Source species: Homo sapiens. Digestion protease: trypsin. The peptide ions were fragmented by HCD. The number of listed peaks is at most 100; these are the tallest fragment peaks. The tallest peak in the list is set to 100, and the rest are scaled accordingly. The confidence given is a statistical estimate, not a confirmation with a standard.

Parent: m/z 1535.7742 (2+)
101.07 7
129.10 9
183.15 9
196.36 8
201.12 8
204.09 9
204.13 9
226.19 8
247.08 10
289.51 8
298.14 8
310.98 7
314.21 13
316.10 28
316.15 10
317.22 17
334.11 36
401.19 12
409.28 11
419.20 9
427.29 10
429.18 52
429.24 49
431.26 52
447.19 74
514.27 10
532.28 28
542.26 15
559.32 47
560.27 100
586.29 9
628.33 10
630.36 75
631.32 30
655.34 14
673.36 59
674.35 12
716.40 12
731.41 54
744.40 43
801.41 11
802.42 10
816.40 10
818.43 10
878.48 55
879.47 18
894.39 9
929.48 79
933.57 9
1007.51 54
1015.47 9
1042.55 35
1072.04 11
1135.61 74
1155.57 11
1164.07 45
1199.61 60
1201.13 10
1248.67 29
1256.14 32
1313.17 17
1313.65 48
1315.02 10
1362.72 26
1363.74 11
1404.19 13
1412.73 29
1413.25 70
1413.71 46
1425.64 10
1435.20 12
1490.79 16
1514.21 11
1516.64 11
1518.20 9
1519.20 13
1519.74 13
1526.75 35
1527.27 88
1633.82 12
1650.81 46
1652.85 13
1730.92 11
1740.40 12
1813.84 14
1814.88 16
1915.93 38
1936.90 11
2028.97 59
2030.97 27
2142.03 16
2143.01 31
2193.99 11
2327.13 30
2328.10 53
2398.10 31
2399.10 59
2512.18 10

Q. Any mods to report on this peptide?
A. Yes, it has carbamidomethylation on C14.

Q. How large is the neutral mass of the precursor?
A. Take the m/z, subtract 1.00728, multiply what remains by 2, and you get 3069.534 Da.

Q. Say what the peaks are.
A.
ion	m/z
imm(Q)	101.07
y1-H2O	129.10
internal SL	201.12
y2	204.13
b2	247.08
internal DSL-H2O	298.14
internal SLL	314.21
b3-H2O	316.10
internal DSL	316.15
y3	317.22
b3	334.11
a4	419.20
internal SLLI	427.29
b4-H2O	429.18
y4	431.26
b4	447.19
a5	532.28
b5-H2O	542.26
y5	559.32
b5	560.27
y6	630.36
b6-H2O	655.34
b6	673.36
a7	716.40
y7	731.41
b7	744.40
b8	801.41
y8	878.48
b9	929.48
y9	1007.51
b10	1042.55
y10	1135.61
y20-NH3++	1155.57
y20++	1164.07
y21++	1199.61
y11	1248.67
y22++	1256.14
y12	1362.72
y25++	1412.73
y13	1490.79
precursor-H2O++	1526.75
precursor-NH3++	1527.27
y14-NH3	1633.82
y14	1650.81
y17	2028.97
y18	2142.03
y20	2327.13
b22	2512.18

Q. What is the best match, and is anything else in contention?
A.
1. MDSLLIAGQINTYC[Carbamidomethyl]QNIKEFTAQNLGK (prob. 0.99)

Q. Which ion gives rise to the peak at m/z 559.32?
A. Assignment for m/z 559.32: y5, i.e. the last 5 residues (QNLGK), charge 1+.

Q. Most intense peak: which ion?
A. mz=560.27; ion=b5; description=the first 5 residues (MDSLL), charge 1+

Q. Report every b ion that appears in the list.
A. b2, b3, b4, b5, b6, b7, b8, b9, b10 and b22.

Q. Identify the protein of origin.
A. Eukaryotic translation initiation factor 3 subunit H (EIF3H, O15372), residues 314 to 340.